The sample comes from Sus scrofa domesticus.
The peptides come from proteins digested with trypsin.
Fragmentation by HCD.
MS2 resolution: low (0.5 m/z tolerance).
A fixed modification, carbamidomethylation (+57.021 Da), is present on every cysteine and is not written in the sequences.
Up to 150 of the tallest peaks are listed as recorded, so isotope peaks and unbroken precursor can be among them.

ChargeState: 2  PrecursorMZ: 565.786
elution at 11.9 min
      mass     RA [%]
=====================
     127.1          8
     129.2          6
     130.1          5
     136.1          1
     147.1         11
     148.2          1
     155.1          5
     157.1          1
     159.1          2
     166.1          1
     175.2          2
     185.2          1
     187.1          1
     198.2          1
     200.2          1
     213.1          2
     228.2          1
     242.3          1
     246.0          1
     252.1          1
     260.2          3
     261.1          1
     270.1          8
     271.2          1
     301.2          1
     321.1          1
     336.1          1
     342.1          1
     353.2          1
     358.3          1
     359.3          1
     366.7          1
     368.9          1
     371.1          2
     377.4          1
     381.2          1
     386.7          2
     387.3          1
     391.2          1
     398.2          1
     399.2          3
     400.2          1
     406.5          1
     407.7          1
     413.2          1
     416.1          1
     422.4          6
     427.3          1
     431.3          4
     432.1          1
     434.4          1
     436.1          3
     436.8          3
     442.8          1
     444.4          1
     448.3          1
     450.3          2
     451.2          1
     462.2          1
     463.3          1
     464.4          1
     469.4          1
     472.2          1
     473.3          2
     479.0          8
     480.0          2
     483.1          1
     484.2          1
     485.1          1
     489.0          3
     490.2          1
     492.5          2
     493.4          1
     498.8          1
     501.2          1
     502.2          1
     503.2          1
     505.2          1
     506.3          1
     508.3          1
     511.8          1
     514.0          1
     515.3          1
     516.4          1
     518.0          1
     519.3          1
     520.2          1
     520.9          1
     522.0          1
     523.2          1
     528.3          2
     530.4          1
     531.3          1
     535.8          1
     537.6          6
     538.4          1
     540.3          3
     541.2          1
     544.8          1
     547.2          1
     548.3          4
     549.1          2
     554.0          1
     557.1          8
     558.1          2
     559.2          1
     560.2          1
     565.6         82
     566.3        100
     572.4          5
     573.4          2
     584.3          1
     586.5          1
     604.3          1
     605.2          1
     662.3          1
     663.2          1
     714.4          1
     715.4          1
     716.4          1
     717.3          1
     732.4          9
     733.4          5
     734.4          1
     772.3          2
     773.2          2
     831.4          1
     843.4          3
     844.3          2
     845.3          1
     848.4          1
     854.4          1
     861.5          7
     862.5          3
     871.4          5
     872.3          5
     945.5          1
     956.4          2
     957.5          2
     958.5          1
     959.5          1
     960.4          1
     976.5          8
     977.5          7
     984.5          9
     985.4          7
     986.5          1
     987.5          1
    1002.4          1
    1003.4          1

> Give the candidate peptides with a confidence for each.
GPDECGRVIK
Estimated confidence: 99%

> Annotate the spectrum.
127.1 a2, 129.2 y1-H2O, 147.1 y1, 155.1 b2, 252.1 b3-H2O, 260.2 y2, 270.1 b3, 359.3 y3, 371.1 a4, 381.2 b4-H2O, 399.2 b4, 431.3 y7++, 515.3 y4, 537.6 y9++, 557.1 prec-H2O++, 559.2 b5, 572.4 y5, 573.4 y5 iso1, 715.4 y6-NH3, 716.4 y6-NH3 iso1, 732.4 y6, 733.4 y6 iso1, 772.3 b7, 854.4 b8-NH3, 861.5 y7, 862.5 y7 iso1, 871.4 b8, 959.5 y8-NH3, 960.4 y8-NH3 iso1, 976.5 y8, 984.5 b9

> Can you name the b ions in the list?
b2, b3, b4, b5, b7, b8 and b9.

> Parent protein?
Major seminal plasma glycoprotein PSP-II (P35496), residues 26 to 35 (other genes whose proteins hold it: 4).